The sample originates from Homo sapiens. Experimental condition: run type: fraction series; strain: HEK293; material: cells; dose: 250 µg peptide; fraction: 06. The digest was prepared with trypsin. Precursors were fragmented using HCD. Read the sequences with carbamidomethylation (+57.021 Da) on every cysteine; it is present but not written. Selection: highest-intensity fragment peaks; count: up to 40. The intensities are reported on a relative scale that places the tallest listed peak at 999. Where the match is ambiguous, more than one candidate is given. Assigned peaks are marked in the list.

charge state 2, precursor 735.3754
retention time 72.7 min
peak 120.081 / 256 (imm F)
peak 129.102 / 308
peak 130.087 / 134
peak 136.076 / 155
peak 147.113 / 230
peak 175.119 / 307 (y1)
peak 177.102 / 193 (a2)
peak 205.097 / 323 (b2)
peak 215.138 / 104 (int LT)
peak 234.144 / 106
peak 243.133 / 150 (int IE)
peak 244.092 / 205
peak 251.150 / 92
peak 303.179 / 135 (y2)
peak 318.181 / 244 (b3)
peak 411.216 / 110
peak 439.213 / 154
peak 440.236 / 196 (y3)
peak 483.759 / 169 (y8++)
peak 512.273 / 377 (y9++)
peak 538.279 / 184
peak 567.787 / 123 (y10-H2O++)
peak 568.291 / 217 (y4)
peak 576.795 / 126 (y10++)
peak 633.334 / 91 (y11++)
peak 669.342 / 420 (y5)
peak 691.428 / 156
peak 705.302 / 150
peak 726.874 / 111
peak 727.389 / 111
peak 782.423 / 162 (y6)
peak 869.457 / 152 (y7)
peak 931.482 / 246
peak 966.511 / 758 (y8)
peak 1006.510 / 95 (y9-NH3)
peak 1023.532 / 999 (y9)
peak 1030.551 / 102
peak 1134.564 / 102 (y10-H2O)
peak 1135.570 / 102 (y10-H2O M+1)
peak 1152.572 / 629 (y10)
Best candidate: GFIEGPSLTQHQR
Estimated probability: 99%
Alternative assignments: nothing close
PTMs: none | Error: -4.1 ppm | Intensity explained: 72% | Cleavages seen: 11 of 12 | Protein match: Zinc finger protein 184 (ZNF184, Q99676) | Protein positions: 286-298 | Protein's organism: Homo sapiens | Precursor neutral mass: 1468.736 Da | Order not shown by the fragments: G1-F2